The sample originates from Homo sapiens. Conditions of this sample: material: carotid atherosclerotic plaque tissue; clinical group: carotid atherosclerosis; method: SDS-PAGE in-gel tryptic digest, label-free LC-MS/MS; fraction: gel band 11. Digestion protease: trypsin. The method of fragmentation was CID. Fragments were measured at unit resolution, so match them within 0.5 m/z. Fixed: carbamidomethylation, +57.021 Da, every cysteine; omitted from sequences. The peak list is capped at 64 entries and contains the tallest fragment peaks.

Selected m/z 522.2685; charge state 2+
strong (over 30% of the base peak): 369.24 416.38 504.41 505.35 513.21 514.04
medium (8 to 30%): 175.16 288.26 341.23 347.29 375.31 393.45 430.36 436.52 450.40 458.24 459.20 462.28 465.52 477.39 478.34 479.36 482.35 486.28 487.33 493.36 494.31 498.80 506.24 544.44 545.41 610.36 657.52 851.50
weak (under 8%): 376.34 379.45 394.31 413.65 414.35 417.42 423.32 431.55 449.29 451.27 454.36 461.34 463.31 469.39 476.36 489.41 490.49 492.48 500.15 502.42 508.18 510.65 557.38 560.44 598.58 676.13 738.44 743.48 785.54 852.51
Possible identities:
1. [-17.0265]-QEKMQQLR, secure
Mods: cyclisation to pyroglutamate on the N-terminus
Formula: C43H74N14O14S
Monoisotopic mass: 1042.5230 Da
Mass error: -0.5 ppm
Intensity explained: 31%
Bond coverage: 5 of 7
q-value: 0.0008
From protein: Centrosomal protein of 164 kDa (CEP164, Q9UPV0)
Taxon: Homo sapiens
Stretches of unproven order: Q1-K3
Explained peaks: {"175.16": "y1", "288.26": "y2", "341.23": "a3", "369.24": "b3", "416.38": "y3", "417.42": "y3 isotope", "482.35": "b4-H2O", "500.15": "b4", "513.21": "p-H2O++", "544.44": "y4", "545.41": "y4 isotope", "610.36": "b5-H2O", "738.44": "b6-H2O", "785.54": "y6-H2O", "851.50": "b7-H2O"}